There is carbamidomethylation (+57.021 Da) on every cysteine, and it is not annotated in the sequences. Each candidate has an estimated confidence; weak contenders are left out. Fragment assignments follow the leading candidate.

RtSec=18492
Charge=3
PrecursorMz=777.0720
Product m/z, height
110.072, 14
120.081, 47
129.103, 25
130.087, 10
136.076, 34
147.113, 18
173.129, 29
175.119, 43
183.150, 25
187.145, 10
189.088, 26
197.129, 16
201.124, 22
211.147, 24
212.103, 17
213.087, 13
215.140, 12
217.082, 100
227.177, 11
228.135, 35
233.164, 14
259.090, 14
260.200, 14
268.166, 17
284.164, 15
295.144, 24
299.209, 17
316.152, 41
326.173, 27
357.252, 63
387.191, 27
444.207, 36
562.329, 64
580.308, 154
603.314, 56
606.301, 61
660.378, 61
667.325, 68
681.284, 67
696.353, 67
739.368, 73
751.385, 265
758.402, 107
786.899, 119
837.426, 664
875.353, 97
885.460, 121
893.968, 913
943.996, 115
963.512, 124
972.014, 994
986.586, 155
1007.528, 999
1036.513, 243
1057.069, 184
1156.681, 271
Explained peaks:
| m/z | ion |
|---|---|
| 175.119 | y(1)+ +R |
| 660.378 | y(5)+ |
| 580.308 | y(10)++ |
| 751.385 | y(13)++ +LND |
| 786.899 | y(14)++ +A |
| 837.426 | y(15)++ +T |
| 893.968 | y(16)++ +L |
| 972.014 | y(18)++ +GV |
| 1007.528 | y(19)++ +A |
| 1057.069 | y(20)++ +V |
| 217.082 | b(2)+ +SE |
| 316.152 | b(3)+ +V |
| 387.191 | b(4)+ +A |
| 444.207 | b(5)+ +G |
| 885.460 | y(16)-NH3++ |
| 963.512 | y(18)-NH3++ |
| 189.088 | a(2)+ |
| 173.129 | int SL-CO |
| 187.145 | int LT-CO |
| 197.129 | int LT-H2O |
| 201.124 | int SL |
| 215.140 | int LT |
| 228.135 | int LN |
Putative peptide: SEVAGVLTALNDVLGDDESLRR
ID confidence: confident
Elemental formula: C97H165N29O37
Error: +0.9 ppm
Bonds covered: 11 of 21
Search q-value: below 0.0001
Protein: Magnesium transporter (BN1205_021330, B9PG28)
Organism: Toxoplasma gondii
Measured neutral mass: 2328.194 Da
Stretches of unproven order: S1-E2, L10-D12, V13-D17, E18-R21

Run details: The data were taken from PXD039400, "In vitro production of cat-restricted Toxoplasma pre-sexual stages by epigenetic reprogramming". Species in the dataset: Homo sapiens and Toxoplasma gondii RH. Experimental condition: strain: RH AP2XII-1 mAID / AP2XI-2 mAID; material: infected human foreskin fibroblast cells; genotype: AP2XII-1 and AP2XI-2 conditional double knockdown (auxin-inducible degron); treatment: indole-3-acetic acid (AP2 depletion); time: 48 h; medium: DMEM with 10% fetal bovine serum. Digested with trypsin. The measurements were made on Q Exactive HF.